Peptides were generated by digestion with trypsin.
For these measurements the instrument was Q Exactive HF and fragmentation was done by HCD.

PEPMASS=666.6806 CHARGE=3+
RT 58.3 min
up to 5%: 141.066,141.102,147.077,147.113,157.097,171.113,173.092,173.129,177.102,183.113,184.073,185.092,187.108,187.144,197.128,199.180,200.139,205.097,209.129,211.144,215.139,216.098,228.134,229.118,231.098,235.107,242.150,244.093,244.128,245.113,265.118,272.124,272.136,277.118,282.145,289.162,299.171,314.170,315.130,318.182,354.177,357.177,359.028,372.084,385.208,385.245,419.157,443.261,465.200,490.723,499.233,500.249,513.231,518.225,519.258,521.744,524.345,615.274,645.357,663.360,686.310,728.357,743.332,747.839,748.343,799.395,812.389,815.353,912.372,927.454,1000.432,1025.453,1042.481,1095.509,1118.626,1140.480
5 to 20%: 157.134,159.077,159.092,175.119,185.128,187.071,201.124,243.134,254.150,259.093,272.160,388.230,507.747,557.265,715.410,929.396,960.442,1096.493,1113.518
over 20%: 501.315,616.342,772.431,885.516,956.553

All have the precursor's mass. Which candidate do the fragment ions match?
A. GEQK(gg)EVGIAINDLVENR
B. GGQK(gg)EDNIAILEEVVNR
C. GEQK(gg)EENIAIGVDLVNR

Which one? C, GEQK(gg)EENIAIGVDLVNR. Count the b and y ions that match: 6 for A, 4 for B and 20 for C.

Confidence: 99%
Matched peaks: 175.119 = y1; 289.162 = y2; 388.230 = y3; 501.315 = y4; 616.342 = y5; 715.410 = y6; 772.431 = y7; 885.516 = y8; 443.261 = y8(2+); 956.553 = y9; 187.071 = b2; 315.130 = b3; 557.265 = b4; 686.310 = b5; 815.353 = b6; 929.396 = b7; 465.200 = b7(2+); 1042.481 = b8; 521.744 = b8(2+); 1113.518 = b9; 272.136 = y2-NH3; 912.372 = b7-NH3; 1025.453 = b8-NH3; 513.231 = b8-NH3(2+); 1095.509 = b9-H2O; 1096.493 = b9-NH3; 159.077 = a2; 157.097 = internal GV; 157.134 = internal IA-CO; 171.113 = internal IG; 185.128 = internal IA; 200.139 = internal NI-CO; 201.124 = internal DL-CO; 216.098 = internal EN-CO; 228.134 = internal NI; 229.118 = internal DL; 231.098 = internal EE-CO; 242.150 = internal AIG; 244.093 = internal EN; 259.093 = internal EE; 272.124 = internal GVD; 299.171 = internal NIA; 357.177 = internal ENI; 385.208 = internal IGVD; 500.249 = internal EQK(gg); 615.274 = internal K(gg)EEN